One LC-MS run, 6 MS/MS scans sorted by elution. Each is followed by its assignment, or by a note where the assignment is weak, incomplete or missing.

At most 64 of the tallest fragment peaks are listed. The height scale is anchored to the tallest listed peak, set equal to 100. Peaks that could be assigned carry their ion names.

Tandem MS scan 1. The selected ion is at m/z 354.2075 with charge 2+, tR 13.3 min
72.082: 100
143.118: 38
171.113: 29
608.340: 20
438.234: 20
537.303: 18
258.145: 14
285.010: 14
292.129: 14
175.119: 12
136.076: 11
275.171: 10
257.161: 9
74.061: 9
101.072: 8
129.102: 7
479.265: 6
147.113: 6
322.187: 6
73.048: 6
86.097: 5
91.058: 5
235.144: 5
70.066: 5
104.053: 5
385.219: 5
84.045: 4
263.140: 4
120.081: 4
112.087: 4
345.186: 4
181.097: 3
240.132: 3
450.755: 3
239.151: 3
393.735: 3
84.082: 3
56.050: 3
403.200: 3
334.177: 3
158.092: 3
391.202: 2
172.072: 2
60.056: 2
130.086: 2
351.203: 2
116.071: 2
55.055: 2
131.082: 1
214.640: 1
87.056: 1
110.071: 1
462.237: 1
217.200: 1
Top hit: no reliable match

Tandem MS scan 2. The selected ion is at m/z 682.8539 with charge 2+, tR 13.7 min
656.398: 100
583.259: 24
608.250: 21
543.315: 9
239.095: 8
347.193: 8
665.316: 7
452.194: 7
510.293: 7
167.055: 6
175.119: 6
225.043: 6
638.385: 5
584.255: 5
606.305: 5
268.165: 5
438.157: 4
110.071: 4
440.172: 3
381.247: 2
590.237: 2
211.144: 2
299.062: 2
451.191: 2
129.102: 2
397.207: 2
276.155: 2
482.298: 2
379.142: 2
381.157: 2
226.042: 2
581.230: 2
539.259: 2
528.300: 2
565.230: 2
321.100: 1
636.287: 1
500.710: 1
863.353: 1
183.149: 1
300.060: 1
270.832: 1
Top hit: no reliable match

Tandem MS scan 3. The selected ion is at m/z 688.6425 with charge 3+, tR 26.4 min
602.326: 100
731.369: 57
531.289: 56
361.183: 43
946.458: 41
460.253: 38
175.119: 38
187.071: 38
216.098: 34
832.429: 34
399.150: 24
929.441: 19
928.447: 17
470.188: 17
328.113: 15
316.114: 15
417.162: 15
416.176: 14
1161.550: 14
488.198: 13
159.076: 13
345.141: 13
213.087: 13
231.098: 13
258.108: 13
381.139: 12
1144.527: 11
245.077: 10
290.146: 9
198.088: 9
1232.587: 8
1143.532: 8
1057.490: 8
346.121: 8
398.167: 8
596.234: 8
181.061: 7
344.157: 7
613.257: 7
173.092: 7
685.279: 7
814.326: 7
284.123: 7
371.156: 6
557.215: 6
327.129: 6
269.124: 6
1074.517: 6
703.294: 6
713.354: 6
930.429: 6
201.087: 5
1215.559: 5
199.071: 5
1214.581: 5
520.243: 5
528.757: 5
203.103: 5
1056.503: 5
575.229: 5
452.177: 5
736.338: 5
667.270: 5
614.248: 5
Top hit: unidentified

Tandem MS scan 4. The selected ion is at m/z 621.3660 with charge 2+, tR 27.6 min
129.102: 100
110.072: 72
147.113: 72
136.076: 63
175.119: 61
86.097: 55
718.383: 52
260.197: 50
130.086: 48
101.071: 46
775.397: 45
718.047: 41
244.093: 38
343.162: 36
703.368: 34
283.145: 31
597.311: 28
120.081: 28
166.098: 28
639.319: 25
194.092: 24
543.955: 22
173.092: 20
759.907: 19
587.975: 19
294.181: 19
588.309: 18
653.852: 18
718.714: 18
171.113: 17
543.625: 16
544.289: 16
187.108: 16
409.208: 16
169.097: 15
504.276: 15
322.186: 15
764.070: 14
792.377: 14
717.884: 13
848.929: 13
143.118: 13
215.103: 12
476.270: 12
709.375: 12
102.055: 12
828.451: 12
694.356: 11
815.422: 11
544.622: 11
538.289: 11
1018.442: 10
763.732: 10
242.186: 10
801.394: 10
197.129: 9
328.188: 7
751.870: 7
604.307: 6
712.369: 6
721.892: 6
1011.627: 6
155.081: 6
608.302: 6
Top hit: no peptide assigned

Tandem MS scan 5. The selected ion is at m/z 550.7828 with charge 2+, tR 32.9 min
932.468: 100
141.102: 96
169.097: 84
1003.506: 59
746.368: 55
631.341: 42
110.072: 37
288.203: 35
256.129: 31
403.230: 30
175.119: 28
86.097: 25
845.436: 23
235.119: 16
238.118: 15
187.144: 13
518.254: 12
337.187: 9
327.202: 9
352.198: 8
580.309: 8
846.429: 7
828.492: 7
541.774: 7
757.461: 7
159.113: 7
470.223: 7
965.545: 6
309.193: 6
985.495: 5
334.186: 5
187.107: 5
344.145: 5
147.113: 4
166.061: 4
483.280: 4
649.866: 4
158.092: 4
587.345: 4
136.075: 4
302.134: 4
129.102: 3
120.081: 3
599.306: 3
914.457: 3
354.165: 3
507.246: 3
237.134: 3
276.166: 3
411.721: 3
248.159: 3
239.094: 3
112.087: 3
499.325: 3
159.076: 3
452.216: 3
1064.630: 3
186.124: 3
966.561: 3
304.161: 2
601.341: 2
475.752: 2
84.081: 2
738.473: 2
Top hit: no reliable match

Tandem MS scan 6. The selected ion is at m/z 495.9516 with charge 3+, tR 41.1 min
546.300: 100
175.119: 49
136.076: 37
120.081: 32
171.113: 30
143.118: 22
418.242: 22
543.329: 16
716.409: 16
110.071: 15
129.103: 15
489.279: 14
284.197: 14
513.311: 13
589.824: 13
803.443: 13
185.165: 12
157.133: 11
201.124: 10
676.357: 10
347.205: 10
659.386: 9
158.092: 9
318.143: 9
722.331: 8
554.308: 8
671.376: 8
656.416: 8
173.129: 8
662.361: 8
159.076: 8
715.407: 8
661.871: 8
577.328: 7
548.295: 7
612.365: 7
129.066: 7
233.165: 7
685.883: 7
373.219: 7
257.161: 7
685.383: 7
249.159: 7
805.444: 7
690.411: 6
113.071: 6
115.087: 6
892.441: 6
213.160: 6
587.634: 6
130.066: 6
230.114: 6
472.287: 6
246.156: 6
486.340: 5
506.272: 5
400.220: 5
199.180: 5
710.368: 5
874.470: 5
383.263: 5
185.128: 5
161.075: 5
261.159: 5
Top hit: unknown

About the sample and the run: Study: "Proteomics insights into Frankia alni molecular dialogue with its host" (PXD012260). This one is from Frankia alni ACN14a. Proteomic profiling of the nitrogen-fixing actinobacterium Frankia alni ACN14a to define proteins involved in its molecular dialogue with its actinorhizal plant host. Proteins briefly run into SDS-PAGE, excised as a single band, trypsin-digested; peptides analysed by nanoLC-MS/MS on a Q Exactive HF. The sample: strain: ACN14a. The protease used was trypsin.